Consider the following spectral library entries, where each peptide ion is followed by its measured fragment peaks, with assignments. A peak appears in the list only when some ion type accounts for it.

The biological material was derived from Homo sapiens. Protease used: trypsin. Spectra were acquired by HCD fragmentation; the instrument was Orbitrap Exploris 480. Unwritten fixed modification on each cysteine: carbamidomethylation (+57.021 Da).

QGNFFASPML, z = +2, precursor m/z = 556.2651
120.081/1000 [immonium F]
132.102/810 [y1]
157.097/166 [internal SP-CO]
169.061/81 [b2-NH3]
185.092/176 [internal SP]
186.087/153 [b2]
201.106/848 [internal PM-CO]
219.113/85 [internal FA]
229.101/817 [internal PM]
263.143/588 [y2]
283.104/279 [b3-NH3]
300.132/153 [b3]
319.141/170 [internal GNF]
360.195/917 [y3]
429.186/77 [b4-H2O]
430.171/349 [b4-NH3]
576.257/99 [b5-H2O]
577.240/241 [b5-NH3]
594.269/130 [b5]
648.279/130 [b6-NH3]
665.304/140 [b6]
734.324/519 [b7-H2O]
752.338/268 [b7]
Confidence: near certain